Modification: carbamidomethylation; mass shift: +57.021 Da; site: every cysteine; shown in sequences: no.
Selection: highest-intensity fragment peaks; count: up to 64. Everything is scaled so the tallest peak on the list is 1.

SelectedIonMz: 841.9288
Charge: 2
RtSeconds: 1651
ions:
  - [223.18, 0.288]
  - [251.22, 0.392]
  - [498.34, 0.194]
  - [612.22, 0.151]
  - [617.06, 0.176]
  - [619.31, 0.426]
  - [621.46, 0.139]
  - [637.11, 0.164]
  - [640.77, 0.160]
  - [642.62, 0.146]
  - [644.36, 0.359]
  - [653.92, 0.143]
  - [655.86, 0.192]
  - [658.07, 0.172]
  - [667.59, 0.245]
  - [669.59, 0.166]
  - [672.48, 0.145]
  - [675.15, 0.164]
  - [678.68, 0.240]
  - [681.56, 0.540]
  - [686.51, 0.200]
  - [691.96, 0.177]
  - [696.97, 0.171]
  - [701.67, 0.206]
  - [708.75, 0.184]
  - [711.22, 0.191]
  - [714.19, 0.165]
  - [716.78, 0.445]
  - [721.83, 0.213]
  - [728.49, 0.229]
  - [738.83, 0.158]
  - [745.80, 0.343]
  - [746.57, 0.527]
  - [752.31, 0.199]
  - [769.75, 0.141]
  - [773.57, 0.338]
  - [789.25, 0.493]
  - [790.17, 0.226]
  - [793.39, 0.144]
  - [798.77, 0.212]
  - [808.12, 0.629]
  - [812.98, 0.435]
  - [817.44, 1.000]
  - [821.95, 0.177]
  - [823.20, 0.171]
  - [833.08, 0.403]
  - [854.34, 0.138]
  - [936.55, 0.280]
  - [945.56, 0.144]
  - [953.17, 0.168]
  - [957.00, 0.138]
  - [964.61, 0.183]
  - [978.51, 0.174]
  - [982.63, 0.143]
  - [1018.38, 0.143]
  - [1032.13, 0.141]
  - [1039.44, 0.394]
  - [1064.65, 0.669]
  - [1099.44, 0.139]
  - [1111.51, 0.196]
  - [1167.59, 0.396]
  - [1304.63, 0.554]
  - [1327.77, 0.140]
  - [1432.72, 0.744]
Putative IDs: {"HIKHKYEKPAEESS": "very strong, 99%"}
PTMs: none; Molecular formula: C74H115N21O24; Mass error: +0.4 ppm; Intensity explained: 38%; Source protein: Complex III subunit 9 (UQCR10, A0A6J0UBC0); Protein positions: 54-67; Protein's organism: Pogona vitticeps; Precursor neutral mass: 1681.843 Da; Stretches of unproven order: Y6-E7, P9-A10, E12-S14
What each peak is: a2 = 223.18; b2 = 251.22; b4-H2O = 498.34; b10^2 = 617.06; y6 = 619.31; b5 = 644.36; b11^2 = 681.56; y12^2 = 716.78; y13^2 = 773.57; precursor-H2O^2 = 833.08; b7 = 936.55; y9 = 1039.44; b8 = 1064.65; y10 = 1167.59; y11 = 1304.63; y12 = 1432.72

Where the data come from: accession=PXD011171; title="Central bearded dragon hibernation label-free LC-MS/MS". This sample is of Pogona vitticeps origin. The proteins were cleaved with trypsin. Acquisition was done on Orbitrap Fusion Lumos. The fragment scans are low resolution (about ±0.5 m/z).